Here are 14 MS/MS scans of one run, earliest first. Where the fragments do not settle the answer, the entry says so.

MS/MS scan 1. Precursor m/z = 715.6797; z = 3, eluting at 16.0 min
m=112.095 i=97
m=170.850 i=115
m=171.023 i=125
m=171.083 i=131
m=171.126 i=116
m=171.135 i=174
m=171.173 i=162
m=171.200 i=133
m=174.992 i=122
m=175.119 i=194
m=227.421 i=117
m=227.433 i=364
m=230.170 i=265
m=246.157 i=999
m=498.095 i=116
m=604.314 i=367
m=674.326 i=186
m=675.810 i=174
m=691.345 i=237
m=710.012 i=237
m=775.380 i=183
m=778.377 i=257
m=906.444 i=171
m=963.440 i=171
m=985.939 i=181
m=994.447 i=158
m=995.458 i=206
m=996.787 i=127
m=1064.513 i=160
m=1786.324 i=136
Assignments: {"y1": 175.119, "y2": 246.157, "b4": 604.314, "b5": 691.345, "b6": 778.377, "b7": 906.444, "b9": 1064.513, "y6-17": 674.326, "y7-17": 775.380, "y9-17": 963.440, "y13-17^2": 675.810, "precursor-17^3": 710.012, "tag ion": 230.170}
Peptide call: [+229.1629]-TGSESSQTGTSTTSSRN[+0.9840]AR (leaning, 75%)

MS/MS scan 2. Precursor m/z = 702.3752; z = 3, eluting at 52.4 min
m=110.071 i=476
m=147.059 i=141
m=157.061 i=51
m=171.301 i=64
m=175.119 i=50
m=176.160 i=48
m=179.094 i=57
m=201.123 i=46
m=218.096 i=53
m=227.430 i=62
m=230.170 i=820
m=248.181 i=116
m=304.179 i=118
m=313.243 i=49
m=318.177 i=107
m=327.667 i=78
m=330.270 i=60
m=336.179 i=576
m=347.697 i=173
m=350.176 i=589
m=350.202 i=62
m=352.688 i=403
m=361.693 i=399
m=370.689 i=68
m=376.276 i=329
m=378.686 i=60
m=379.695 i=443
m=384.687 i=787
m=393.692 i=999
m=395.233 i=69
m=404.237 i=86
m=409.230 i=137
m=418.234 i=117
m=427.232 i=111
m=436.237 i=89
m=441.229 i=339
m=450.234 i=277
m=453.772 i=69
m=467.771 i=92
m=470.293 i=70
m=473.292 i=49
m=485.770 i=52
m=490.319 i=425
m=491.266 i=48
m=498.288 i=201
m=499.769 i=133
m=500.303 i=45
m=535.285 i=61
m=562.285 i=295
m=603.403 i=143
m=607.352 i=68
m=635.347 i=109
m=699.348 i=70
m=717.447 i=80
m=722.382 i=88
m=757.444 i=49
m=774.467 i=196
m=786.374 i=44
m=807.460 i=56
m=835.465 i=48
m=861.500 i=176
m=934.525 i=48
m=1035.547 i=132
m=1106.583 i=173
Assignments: {"y1": 376.276, "y2": 490.319, "y3": 603.403, "y4": 717.447, "y5": 774.467, "y6": 861.500, "y7": 1035.547, "y8": 1106.583, "b3": 562.285, "b4": 699.348, "b4^2": 350.176, "b5": 786.374, "b5^2": 393.692, "b6^2": 450.234, "b7^2": 499.769, "b8^2": 535.285, "y2-17": 473.292, "y5-17": 757.444, "b3-64": 498.288, "b4-64": 635.347, "b5-64": 722.382, "b5-18^2": 384.687, "b6-64": 835.465, "b6-18^2": 441.229, "b7-64": 934.525, "internal SL": 201.123, "imm. H": 110.071, "tag ion": 230.170}
Peptide call: [+229.1629]-M[+15.9949]GQHSLVAC[+71.0371]SGNLNK[+229.1629] as its M+1 isotope (fairly confident, 90%)

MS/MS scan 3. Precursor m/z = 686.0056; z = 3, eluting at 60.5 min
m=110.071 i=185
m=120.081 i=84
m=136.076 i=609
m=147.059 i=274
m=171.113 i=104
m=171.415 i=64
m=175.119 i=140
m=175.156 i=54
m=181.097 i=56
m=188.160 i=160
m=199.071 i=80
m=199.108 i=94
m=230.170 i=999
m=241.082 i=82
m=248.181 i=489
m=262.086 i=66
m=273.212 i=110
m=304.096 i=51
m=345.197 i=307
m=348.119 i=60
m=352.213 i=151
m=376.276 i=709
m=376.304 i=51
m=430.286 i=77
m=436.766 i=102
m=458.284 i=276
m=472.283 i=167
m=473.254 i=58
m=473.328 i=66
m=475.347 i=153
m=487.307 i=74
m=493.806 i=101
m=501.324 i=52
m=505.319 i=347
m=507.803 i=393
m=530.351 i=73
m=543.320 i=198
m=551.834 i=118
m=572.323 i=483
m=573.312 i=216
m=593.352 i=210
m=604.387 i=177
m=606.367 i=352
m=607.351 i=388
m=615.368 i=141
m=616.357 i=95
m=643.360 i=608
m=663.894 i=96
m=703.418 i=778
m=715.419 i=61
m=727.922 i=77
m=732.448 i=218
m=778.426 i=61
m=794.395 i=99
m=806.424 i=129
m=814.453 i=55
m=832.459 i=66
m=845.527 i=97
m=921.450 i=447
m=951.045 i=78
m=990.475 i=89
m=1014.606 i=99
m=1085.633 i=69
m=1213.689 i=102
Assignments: {"y1": 376.276, "y2": 505.319, "y3": 606.367, "y4": 703.418, "y4^2": 352.213, "y5": 832.459, "b1": 345.197, "b2": 458.284, "b3": 572.323, "b4": 643.360, "b5": 806.424, "b6": 921.450, "y2-18": 487.307, "y5-18": 814.453, "a2": 430.286, "a4": 615.368, "a5": 778.426, "internal PT-28": 171.113, "internal PT-18": 181.097, "internal PT": 199.108, "internal C[+71.0371]E": 304.096, "imm. Y": 136.076, "tag ion": 230.170}
Peptide call: [+229.1629]-DINAYN[+0.9840]C[+71.0371]EEPTEK[+229.1629] (fairly confident, 90%)

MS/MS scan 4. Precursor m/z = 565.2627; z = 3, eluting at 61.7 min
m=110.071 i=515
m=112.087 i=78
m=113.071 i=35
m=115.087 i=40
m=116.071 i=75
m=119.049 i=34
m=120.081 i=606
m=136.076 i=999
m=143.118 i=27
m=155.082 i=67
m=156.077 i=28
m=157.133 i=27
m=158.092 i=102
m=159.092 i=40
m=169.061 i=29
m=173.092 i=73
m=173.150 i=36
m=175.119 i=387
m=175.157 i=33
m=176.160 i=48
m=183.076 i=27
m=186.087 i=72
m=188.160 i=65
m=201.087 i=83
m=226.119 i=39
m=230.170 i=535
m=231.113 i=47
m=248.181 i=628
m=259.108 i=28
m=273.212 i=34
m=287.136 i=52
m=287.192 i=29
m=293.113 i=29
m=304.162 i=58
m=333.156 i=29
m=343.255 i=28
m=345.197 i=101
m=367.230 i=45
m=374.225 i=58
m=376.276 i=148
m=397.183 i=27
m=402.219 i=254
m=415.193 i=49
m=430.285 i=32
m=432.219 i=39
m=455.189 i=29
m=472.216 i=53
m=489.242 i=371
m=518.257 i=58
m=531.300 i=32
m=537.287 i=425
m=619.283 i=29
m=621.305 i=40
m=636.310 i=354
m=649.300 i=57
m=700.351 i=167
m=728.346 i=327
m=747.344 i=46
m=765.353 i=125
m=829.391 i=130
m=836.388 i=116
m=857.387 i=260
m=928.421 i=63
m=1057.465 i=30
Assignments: {"y1": 175.119, "y2": 304.162, "y3": 432.219, "y4": 489.242, "y5": 636.310, "y6": 765.353, "y7": 836.388, "b1": 345.197, "b2": 402.219, "b4": 728.346, "b5": 857.387, "b6": 928.421, "b7": 1057.465, "y1-17": 158.092, "y2-17": 287.136, "y3-17": 415.193, "y4-17": 472.216, "y5-17": 619.283, "y6-18": 747.344, "a2": 374.225, "a3": 537.287, "a4": 700.351, "a5": 829.391, "internal EA-28": 173.092, "internal EA-18": 183.076, "internal GQ": 186.087, "internal EA": 201.087, "internal YE": 293.113, "internal FGQ": 333.156, "imm. R-17": 112.087, "imm. F": 120.081, "imm. Y": 136.076, "tag ion": 230.170}
Peptide call: [+229.1629]-DGYYEAEFGQER as its M+1 isotope (confident, 99%)
Modified residues: a TMT 6/10/11-plex tag on the N-terminus; Residues the ladder does not order: none

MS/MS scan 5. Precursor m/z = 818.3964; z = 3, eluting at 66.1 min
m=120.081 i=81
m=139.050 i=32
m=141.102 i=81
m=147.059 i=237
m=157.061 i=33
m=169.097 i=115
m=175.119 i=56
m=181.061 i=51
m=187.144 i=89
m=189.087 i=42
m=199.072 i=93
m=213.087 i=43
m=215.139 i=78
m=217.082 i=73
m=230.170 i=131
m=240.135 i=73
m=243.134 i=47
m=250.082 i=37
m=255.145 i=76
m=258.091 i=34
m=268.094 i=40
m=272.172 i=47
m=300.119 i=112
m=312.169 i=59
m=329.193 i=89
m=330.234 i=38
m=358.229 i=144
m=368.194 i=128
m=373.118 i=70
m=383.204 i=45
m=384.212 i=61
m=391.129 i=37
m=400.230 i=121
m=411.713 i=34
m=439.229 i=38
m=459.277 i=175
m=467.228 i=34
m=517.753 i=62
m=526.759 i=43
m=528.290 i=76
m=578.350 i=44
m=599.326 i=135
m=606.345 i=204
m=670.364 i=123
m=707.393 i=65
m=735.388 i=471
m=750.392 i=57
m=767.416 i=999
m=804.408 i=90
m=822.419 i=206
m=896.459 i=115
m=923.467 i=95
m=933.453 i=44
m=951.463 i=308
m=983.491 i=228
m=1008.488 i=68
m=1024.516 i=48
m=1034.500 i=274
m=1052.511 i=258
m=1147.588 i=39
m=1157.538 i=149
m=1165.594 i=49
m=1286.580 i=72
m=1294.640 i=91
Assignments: {"y1": 175.119, "y2": 272.172, "y3": 329.193, "y4": 400.230, "y5": 528.290, "y6": 599.326, "y7": 670.364, "y8": 767.416, "y8^2": 384.212, "y9": 896.459, "y10": 983.491, "y11": 1157.538, "y12": 1286.580, "b1": 358.229, "b2": 459.277, "b3": 606.345, "b4": 735.388, "b5": 822.419, "b6": 951.463, "b7": 1052.511, "b8": 1165.594, "b9": 1294.640, "y2-17": 255.145, "y3-17": 312.169, "y4-17": 383.204, "y8-17": 750.392, "b5-18": 804.408, "b6-18": 933.453, "b7-18": 1034.500, "b8-18": 1147.588, "a1": 330.234, "a3": 578.350, "a4": 707.393, "a6": 923.467, "a7": 1024.516, "internal PA-28": 141.102, "internal PA": 169.097, "internal TL-28": 187.144, "internal ES-28": 189.087, "internal ES-18": 199.072, "internal TL": 215.139, "internal ES": 217.082, "internal PAA": 240.135, "internal LE": 243.134, "internal PAAQ": 368.194, "internal EC[+71.0371]S-18": 373.118, "internal EC[+71.0371]S": 391.129, "internal PAAQA": 439.229, "imm. F": 120.081, "tag ion": 230.170}
Peptide call: [+229.1629]-QTFESETLEC[+71.0371]SEPAAQAGPR as its M+2 isotope (fairly confident, 90%)

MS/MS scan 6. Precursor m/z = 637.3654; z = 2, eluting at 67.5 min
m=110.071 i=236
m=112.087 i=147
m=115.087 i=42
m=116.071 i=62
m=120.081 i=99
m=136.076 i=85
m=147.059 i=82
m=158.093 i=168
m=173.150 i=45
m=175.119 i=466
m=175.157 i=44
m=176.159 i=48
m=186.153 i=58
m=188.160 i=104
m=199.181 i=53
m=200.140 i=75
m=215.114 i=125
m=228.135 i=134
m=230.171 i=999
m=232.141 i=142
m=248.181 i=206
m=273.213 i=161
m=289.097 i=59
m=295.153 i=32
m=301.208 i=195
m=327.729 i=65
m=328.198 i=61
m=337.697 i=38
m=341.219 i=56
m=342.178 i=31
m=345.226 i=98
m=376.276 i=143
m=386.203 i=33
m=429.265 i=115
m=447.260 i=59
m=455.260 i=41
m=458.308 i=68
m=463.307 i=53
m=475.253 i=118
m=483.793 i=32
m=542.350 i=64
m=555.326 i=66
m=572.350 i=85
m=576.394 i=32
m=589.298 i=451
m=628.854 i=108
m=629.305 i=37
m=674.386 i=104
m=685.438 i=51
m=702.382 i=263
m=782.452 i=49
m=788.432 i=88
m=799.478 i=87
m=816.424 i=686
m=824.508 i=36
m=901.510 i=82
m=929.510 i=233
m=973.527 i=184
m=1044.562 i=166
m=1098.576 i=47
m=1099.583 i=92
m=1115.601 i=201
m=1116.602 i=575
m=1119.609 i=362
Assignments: {"y1": 175.119, "y2": 232.141, "y3": 345.226, "y4": 458.308, "y5": 572.350, "y6": 685.438, "y7": 799.478, "y8": 973.527, "b1": 301.208, "b2": 475.253, "b3": 589.298, "b4": 702.382, "b5": 816.424, "b6": 929.510, "y1-17": 158.093, "y2-17": 215.114, "y3-17": 328.198, "y5-17": 555.326, "y7-17": 782.452, "a1": 273.213, "a2": 447.260, "a4": 674.386, "a5": 788.432, "a6": 901.510, "precursor-17^2": 628.854, "internal NL-28": 200.140, "internal NL": 228.135, "internal C[+71.0371]N": 289.097, "internal LNL": 341.219, "internal NLN": 342.178, "internal NLNL": 455.260, "imm. R-17": 112.087, "tag ion": 230.171}
Peptide call: [+229.1629]-AC[+71.0371]NLNLIGR (fairly confident, 90%)

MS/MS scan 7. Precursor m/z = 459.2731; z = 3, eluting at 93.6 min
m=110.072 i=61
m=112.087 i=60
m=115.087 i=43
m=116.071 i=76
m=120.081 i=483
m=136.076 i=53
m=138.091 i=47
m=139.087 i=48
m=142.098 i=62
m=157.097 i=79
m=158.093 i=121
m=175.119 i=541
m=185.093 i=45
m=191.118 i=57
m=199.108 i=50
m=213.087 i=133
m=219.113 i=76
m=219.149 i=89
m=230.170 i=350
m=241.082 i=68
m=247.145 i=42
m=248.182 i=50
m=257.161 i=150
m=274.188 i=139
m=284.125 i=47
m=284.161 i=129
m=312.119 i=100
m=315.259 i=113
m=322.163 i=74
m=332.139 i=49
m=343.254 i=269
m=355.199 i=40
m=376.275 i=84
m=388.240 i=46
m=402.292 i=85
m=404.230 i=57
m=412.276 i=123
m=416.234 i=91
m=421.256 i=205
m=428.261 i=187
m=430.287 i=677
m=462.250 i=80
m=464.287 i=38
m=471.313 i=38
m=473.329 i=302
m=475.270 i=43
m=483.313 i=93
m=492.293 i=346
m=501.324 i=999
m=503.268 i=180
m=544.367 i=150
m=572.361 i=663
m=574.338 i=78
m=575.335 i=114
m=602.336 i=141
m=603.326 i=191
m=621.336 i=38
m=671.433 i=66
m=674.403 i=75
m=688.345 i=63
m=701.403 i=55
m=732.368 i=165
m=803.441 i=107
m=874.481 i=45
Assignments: {"y1": 175.119, "y3": 462.250, "y4": 575.335, "y5": 674.403, "b2": 416.234, "b3": 503.268, "b4": 602.336, "b5": 701.403, "y1-17": 158.093, "y2-17": 332.139, "y7-17^2": 428.261, "a2": 388.240, "a3": 475.270, "a4": 574.338, "imm. R-17": 112.087, "tag ion": 230.170}
Peptide call: [+229.1629]-ADSVVVLLC[+71.0371]R as its M+1 isotope (fairly confident, 90%)

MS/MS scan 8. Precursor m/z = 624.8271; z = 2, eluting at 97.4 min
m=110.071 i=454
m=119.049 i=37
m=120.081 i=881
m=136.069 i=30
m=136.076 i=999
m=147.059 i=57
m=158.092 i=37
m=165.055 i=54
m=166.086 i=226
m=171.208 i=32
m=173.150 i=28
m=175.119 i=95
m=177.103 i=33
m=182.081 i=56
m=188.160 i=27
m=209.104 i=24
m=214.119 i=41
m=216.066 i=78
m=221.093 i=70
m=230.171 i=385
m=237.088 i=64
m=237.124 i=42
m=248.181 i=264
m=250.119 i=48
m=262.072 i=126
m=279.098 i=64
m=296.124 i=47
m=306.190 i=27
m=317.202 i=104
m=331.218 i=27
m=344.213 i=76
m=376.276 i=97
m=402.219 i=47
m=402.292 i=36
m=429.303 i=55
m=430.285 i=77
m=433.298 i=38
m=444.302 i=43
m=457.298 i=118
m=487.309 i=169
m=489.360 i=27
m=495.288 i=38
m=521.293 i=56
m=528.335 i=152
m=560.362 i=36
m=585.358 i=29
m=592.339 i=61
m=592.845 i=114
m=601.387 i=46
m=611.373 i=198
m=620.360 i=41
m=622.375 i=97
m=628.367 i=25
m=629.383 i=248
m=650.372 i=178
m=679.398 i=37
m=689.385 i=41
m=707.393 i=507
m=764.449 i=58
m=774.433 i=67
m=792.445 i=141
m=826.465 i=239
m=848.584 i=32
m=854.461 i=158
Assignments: {"y1": 166.086, "y2": 237.124, "b1": 344.213, "b2": 457.298, "b3": 528.335, "b4": 629.383, "b5": 792.445, "b4-18": 611.373, "b5-18": 774.433, "a2": 429.303, "a4": 601.387, "a5": 764.449, "internal YG": 221.093, "imm. F": 120.081, "imm. Y": 136.076, "tag ion": 230.171}
Peptide call: [+229.1629]-NIATYYGAF (confident, 99%)
Modified residues: a TMT 6/10/11-plex tag on the N-terminus; Residues the ladder does not order: Y6-G7

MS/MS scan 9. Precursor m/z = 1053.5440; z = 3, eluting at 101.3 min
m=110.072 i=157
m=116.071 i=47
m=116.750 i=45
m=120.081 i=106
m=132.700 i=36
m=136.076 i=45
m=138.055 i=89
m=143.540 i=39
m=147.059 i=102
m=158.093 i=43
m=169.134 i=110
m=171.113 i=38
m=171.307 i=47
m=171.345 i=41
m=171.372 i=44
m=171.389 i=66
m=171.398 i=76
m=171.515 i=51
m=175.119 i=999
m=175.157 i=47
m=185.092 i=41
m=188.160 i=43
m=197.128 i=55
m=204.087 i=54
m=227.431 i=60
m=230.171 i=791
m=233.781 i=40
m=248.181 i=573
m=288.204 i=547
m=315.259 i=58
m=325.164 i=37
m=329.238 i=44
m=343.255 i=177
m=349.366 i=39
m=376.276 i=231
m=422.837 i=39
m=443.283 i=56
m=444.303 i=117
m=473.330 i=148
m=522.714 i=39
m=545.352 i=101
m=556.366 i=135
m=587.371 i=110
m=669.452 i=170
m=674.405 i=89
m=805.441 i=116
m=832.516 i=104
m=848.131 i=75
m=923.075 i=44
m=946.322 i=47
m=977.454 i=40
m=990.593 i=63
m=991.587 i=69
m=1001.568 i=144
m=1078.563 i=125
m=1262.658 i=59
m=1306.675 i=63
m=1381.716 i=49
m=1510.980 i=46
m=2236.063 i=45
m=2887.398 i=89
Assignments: {"y1": 376.276, "y2": 473.330, "y4": 587.371, "y5": 674.405, "y6": 805.441, "y8": 1001.568, "b1": 329.238, "b2": 443.283, "b3": 556.366, "b4": 669.452, "b5": 832.516, "b7": 990.593, "b18-17": 2236.063, "imm. Y": 136.076, "tag ion": 230.171, "b7 13C": 991.587}
Peptide call: [+229.1629]-VNLIYGTISDGC[+71.0371]TEQSC[+71.0371]PVMSGGPK[+229.1629] as its M+2 isotope (fairly confident, 90%)

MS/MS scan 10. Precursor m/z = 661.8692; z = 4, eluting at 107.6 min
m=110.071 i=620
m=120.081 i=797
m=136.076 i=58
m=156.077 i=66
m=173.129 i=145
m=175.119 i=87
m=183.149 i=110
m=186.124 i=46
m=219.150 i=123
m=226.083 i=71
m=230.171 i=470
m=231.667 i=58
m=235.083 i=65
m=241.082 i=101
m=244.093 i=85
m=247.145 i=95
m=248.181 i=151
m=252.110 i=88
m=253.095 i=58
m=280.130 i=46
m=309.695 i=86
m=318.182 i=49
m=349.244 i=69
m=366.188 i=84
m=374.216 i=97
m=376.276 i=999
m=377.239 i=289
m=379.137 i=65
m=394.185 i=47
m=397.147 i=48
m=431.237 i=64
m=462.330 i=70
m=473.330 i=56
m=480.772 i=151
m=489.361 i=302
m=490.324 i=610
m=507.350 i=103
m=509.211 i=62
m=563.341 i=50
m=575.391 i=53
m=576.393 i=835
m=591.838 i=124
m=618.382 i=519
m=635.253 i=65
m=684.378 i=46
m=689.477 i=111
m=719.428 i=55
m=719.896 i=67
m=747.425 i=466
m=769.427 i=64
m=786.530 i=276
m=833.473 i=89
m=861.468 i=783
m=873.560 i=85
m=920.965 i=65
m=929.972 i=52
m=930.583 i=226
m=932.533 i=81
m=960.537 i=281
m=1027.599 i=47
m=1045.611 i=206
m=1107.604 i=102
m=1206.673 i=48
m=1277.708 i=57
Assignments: {"y1": 376.276, "y2": 489.361, "y3": 576.393, "y4": 689.477, "y5": 786.530, "y6": 873.560, "y7": 930.583, "y8": 1045.611, "y9^2": 591.838, "y11^2": 684.378, "y12^2": 719.896, "y13^2": 769.427, "b1": 377.239, "b2": 490.324, "b3": 618.382, "b4": 747.425, "b5": 861.468, "b6": 960.537, "b7": 1107.604, "b8": 1206.673, "b9": 1277.708, "b15^2": 929.972, "y8-18": 1027.599, "b15-18^2": 920.965, "a1": 349.244, "a2": 462.330, "a4": 719.428, "a5": 833.473, "internal VF-28": 219.150, "internal EN-18": 226.083, "internal EN": 244.093, "internal VF": 247.145, "internal NH": 252.110, "internal HN[+0.9840]": 253.095, "internal FVA": 318.182, "internal AANH": 394.185, "internal HN[+0.9840]GS": 397.147, "imm. H": 110.071, "imm. F": 120.081, "tag ion": 230.171}
Peptide call: [+229.1629]-FIQENVFVAANHN[+0.9840]GSPLSIK[+229.1629] (confident, 99%)
Modified residues: a TMT 6/10/11-plex tag on the N-terminus, deamidation on N13 and a TMT 6/10/11-plex tag on K20; Residues the ladder does not order: A10-N11

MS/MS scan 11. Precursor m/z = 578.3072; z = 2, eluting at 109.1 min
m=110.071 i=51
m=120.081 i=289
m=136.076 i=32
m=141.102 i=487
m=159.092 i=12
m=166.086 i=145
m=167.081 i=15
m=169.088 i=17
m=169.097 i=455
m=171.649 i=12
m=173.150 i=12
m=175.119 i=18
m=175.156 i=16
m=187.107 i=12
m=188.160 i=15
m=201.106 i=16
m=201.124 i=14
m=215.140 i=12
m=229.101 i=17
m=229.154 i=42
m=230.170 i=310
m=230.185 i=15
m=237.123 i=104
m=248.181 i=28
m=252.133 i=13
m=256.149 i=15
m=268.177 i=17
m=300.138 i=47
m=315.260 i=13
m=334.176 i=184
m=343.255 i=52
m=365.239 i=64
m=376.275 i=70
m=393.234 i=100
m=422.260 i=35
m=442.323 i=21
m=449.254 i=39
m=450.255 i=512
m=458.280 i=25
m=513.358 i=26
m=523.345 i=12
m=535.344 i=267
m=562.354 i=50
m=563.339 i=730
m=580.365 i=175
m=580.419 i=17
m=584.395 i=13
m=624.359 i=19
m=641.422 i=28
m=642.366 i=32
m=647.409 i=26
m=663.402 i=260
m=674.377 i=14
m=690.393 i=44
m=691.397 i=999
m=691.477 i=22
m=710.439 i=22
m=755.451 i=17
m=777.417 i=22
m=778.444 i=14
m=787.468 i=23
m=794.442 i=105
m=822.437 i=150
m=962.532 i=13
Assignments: {"y1": 166.086, "y2": 237.123, "y3": 334.176, "b1": 393.234, "b2": 450.255, "b3": 563.339, "b4": 691.397, "b5": 822.437, "b4-17": 674.377, "a1": 365.239, "a2": 422.260, "a3": 535.344, "a4": 663.402, "a5": 794.442, "internal PA-28": 141.102, "internal PA": 169.097, "internal MP-28": 201.106, "internal MP": 229.101, "internal MPA": 300.138, "imm. F": 120.081, "imm. Y": 136.076, "tag ion": 230.170}
Peptide call: [+229.1629]-YGIQMPAF (confident, 99%)
Modified residues: a TMT 6/10/11-plex tag on the N-terminus; Residues the ladder does not order: none

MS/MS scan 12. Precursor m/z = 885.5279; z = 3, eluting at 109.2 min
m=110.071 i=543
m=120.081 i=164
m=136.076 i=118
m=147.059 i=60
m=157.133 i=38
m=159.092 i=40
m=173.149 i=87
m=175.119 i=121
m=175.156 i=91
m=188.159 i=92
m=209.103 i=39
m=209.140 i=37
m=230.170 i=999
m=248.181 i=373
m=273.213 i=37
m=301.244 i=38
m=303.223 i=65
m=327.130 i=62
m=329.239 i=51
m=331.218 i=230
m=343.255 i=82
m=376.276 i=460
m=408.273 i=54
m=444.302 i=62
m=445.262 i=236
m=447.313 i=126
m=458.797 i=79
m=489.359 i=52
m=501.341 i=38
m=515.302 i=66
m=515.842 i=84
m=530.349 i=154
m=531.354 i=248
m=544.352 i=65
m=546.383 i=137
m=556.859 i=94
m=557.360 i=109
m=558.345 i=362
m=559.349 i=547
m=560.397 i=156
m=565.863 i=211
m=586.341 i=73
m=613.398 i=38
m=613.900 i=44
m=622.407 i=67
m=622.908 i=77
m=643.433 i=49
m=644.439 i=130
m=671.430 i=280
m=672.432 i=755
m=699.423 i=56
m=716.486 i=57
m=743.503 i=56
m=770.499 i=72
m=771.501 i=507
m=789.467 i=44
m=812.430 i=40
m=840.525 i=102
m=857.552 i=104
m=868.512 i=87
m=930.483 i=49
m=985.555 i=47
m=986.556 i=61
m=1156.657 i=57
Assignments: {"y1": 376.276, "y2": 489.359, "y3": 546.383, "y5": 716.486, "b3^2": 408.273, "b4^2": 458.797, "b6^2": 565.863, "b7^2": 622.407, "b6-18^2": 556.859, "b7-18^2": 613.398, "imm. Y": 136.076, "tag ion": 230.170, "b6-18^2 13C": 557.360, "b7-18^2 13C": 613.900, "b7^2 13C": 622.908}
Peptide call: [+229.1629]-K[+229.1629]VETITIIYDC[+71.0371]EGLGLK[+229.1629] as its M+1 isotope (leaning, 65%)

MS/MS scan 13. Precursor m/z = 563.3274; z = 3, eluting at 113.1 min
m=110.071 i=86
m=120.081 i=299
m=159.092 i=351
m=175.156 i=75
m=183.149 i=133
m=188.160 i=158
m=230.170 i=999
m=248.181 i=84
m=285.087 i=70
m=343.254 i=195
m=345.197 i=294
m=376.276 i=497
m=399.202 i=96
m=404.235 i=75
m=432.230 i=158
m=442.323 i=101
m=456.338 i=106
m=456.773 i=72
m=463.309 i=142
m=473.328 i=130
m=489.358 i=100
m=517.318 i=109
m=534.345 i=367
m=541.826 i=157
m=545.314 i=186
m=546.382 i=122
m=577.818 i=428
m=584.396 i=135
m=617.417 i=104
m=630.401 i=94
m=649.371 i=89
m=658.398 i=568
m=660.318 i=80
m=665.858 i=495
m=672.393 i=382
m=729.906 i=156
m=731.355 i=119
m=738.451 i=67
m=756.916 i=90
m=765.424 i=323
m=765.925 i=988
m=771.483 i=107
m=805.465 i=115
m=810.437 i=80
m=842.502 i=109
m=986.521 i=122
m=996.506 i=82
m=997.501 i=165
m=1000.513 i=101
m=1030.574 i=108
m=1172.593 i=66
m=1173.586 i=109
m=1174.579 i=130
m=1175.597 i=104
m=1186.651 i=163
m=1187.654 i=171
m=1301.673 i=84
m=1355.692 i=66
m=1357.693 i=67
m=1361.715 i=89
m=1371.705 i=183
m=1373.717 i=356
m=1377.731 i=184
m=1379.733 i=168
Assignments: {"y1": 376.276, "y2": 463.309, "y3": 534.345, "y7": 1030.574, "y10^2": 672.393, "b1": 345.197, "b2": 432.230, "b3": 545.314, "b4": 658.398, "b5": 805.465, "a2": 404.235, "a3": 517.318, "a4": 630.401, "imm. F": 120.081, "tag ion": 230.170}
Peptide call: [+229.1629]-DSLIFLVDASK[+229.1629], carrying a sodium ion in place of a proton (+21.982 Da) at an undetermined site (fairly confident, 90%)

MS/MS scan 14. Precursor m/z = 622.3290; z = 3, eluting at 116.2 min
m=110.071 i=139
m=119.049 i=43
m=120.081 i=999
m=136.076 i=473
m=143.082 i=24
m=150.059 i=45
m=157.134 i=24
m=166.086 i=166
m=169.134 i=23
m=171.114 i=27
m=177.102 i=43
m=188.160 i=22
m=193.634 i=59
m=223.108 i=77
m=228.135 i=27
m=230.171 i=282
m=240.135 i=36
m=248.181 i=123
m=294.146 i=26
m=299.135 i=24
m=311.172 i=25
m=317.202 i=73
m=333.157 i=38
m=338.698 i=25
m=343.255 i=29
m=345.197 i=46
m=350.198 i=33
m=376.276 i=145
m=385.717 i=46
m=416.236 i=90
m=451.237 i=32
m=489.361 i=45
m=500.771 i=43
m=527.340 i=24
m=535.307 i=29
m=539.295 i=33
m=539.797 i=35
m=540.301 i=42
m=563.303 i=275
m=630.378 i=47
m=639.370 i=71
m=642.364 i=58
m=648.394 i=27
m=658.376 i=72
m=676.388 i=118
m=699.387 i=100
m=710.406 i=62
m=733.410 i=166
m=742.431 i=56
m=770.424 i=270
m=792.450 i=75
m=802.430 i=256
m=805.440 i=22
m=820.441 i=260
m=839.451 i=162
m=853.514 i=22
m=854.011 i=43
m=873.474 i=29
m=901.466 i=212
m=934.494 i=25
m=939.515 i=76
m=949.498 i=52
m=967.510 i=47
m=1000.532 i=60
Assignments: {"y1": 166.086, "y2": 223.108, "b1": 317.202, "b3": 527.340, "b4": 642.364, "b5": 699.387, "b6": 770.424, "b7": 901.466, "b8": 1000.532, "y3-18": 333.157, "a6": 742.431, "a7": 873.474, "imm. F": 120.081, "tag ion": 230.171}
Peptide call: [+229.1629]-SPLDGAMVVAASSVQGF (confident, 99%)
Modified residues: a TMT 6/10/11-plex tag on the N-terminus; Residues the ladder does not order: P2-L3, V9-Q15

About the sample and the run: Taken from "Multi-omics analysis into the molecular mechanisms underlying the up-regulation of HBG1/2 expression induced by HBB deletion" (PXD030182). The analysed material came from Homo sapiens. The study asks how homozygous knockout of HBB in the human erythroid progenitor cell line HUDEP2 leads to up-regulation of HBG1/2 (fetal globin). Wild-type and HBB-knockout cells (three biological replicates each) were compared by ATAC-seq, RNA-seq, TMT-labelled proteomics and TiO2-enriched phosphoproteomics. Experimental condition: strain: HUDEP2; material: cells; mixed conditions: wild type and HBB knockout. Digestion protease: trypsin. Spectra from LTQ Orbitrap, fragmentation method HCD.